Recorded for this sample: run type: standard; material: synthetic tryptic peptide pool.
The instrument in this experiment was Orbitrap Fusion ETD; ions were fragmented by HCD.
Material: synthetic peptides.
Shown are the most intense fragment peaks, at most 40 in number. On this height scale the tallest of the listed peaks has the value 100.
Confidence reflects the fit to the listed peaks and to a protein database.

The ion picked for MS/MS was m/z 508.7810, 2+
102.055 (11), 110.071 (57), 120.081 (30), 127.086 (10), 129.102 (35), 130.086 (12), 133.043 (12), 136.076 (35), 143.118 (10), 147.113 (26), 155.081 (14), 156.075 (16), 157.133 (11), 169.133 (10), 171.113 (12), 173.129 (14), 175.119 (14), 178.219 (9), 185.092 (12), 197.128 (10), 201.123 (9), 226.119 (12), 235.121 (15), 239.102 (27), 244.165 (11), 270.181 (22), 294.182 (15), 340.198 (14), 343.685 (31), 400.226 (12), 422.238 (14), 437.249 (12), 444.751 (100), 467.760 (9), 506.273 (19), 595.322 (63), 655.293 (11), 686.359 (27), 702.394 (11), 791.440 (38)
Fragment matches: 340.198 = y3 +HIA; 595.322 = y6 +PAS; 791.440 = y8 +PV; 444.751 = y9^2 +P; 226.119 = b3 +AGP; 422.238 = b5 +PV; 294.182 = internal-PPV; 506.273 = internal-PASHI; 110.071 = immonium H
Proposed peptides:
#1 AGPPVPASHIA (good, 90%)
Mods: none
Theoretical neutral mass: 1015.5451 Da
Error: +2.3 ppm
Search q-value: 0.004
Neutral mass: 1015.547 Da
Cleavage: one end was not made by the enzyme
Stretches of unproven order: A1-G2, P4-V5, P6-S8, H9-A11